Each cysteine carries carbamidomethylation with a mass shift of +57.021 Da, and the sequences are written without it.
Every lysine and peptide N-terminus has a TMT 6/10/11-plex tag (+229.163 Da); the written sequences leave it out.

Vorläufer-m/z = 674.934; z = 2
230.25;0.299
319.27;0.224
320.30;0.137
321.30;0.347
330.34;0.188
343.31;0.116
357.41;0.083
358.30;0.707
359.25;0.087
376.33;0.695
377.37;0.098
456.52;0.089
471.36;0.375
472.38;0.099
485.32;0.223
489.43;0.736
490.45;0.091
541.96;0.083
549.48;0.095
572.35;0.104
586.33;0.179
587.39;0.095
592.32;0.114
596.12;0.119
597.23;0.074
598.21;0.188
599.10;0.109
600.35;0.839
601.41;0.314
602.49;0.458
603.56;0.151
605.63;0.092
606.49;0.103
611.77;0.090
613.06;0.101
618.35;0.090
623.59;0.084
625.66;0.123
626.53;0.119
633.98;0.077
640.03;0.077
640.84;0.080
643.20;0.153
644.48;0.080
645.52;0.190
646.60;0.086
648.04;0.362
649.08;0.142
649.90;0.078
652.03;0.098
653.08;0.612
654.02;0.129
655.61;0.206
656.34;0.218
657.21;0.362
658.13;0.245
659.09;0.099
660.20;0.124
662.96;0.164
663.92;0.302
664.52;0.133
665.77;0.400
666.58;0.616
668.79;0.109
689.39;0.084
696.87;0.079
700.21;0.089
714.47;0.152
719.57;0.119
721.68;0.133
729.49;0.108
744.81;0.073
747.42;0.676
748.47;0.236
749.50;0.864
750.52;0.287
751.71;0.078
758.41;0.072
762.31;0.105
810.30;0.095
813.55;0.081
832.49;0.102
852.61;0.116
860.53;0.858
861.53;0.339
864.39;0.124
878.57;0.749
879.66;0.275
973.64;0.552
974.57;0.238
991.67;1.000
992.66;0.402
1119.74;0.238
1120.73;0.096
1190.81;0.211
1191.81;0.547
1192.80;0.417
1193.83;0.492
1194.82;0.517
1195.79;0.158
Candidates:
- QIEFIIK (near certain)
Modifications: only the fixed ones; Elemental formula: C59[13C]8H111N11[15N]2O15; Share of listed intensity explained: 48%; Bonds covered: 6 of 6; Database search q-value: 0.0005; Protein: LisH domain-containing protein ARMC9 (ARMC9, Q7Z3E5); Protein's organism: Homo sapiens; Stretches of unproven order: none
Peak assignments:
991.67: y6
749.50: y4
860.53: b5
600.35: b3
878.57: y5
489.43: y2
358.30: b1
376.33: y1
747.42: b4
973.64: b6
602.49: y3
992.66: y6 isotope
665.77: precursor-H2O^2
471.36: b2
861.53: b5 isotope
601.41: b3 isotope
750.52: y4 isotope
879.66: y5 isotope
974.57: b6 isotope
748.47: b4 isotope
330.34: a1
603.56: y3 isotope
729.49: b4-H2O
572.35: a3
377.37: y1 isotope
490.45: y2 isotope

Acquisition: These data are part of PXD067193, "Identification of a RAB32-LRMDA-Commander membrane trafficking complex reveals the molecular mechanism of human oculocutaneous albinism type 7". Derived from Homo sapiens. Sample details: material: GFP-trap pulldown from cultured cells; treatment: GFP-trap pull-down; method: TMT 10plex, high-pH fractionated, SPS-MS3, Proteome Discoverer result file. The digest was prepared with trypsin. Dissociation method: CID. MS2 resolution: low (0.5 m/z tolerance).